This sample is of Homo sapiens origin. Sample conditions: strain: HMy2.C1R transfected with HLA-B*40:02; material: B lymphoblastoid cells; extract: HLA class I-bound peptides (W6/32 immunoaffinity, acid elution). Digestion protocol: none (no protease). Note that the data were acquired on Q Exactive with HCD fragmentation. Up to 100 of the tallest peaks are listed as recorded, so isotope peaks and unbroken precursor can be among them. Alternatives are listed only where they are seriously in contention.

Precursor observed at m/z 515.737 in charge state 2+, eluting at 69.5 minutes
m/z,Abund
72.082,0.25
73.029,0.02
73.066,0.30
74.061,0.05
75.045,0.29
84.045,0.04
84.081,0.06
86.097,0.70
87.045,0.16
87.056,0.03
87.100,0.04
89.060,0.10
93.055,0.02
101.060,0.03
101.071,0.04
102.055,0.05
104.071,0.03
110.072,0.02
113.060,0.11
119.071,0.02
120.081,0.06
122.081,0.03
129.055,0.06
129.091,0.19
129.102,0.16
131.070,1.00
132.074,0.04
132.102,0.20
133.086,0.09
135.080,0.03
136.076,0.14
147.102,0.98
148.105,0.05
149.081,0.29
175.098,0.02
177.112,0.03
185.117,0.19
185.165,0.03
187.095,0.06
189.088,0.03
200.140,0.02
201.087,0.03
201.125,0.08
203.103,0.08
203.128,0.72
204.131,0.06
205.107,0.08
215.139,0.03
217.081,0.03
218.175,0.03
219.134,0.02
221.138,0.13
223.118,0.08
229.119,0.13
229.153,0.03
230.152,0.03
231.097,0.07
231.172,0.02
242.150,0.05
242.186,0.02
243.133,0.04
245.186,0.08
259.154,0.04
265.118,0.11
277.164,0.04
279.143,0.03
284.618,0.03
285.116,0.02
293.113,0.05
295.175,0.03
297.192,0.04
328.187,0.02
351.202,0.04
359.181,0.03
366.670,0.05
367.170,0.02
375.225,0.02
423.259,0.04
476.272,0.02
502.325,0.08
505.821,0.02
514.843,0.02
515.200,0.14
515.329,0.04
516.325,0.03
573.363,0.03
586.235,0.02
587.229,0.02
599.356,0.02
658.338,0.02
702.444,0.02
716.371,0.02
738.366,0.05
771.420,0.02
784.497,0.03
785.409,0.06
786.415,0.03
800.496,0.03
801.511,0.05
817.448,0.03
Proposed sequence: YEFDTKDL - probable
Mods: none
Share of listed intensity explained: 19%
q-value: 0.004
From protein: Signal peptide peptidase (HM13, Q8TCT9)
Organism: Homo sapiens
Neutral mass: 1029.459 Da
Order not shown by the fragments: Y1-E2, F3-D4, K6-D7
What each peak is: 74.061 (immonium T), 84.045 (immonium E-H2O), 84.081 (immonium K-NH3), 86.097 (immonium L/I), 87.100 (immonium L/I 13C), 102.055 (immonium E), 120.081 (immonium F), 132.102 (y1), 136.076 (immonium Y), 229.119 (y2-H2O), 265.118 (a2), 293.113 (b2), 375.225 (y3), 476.272 (y4), 738.366 (y6)